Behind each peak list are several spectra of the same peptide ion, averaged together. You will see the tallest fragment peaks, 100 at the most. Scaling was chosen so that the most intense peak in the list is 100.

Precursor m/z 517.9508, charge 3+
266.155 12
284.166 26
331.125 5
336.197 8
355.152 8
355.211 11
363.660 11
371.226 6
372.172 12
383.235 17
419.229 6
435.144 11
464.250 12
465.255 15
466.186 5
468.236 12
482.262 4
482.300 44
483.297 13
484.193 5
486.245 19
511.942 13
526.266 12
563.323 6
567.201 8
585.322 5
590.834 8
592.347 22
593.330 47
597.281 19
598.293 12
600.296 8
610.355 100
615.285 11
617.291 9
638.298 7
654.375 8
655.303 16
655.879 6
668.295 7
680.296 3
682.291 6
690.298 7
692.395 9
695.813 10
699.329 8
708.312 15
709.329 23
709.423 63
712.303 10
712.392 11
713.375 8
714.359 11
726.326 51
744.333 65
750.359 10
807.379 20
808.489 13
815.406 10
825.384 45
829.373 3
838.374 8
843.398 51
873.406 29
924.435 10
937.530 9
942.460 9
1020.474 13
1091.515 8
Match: EDKIEEVVQVVHK, very strong
Chemical formula: C68H114N18O23; Calculated mass: 1550.8304 Da; Share of listed intensity explained: 67%; Backbone bonds with an ion: 9 of 12
Ions assigned:
| m/z | ion |
|---|---|
| 284.166 | y2 |
| 383.235 | y3 |
| 482.300 | y4 |
| 610.355 | y5 |
| 709.423 | y6 |
| 355.211 | y6^2+ |
| 808.489 | y7 |
| 937.530 | y8 |
| 654.375 | y11^2+ |
| 486.245 | b4 |
| 615.285 | b5 |
| 744.333 | b6 |
| 843.398 | b7 |
| 942.460 | b8 |
| 266.155 | y2-H2O |
| 593.330 | y5-NH3 |
| 692.395 | y6-NH3 |
| 355.152 | b3-H2O |
| 468.236 | b4-H2O |
| 597.281 | b5-H2O |
| 726.326 | b6-H2O |
| 363.660 | b6-H2O^2+ |
| 825.384 | b7-H2O |
| 924.435 | b8-H2O |
| 815.406 | a7 |
| 511.942 | precursor-H2O^3+ |
| 336.197 | VVH internal |
| 371.226 | KIE internal |
| 372.172 | IEE internal |
| 464.250 | QVVH internal |
| 483.297 | y4 13C |
| 598.293 | b5-H2O 13C |

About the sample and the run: Sampled organism(s): Zea mays. Fragmentation | CID.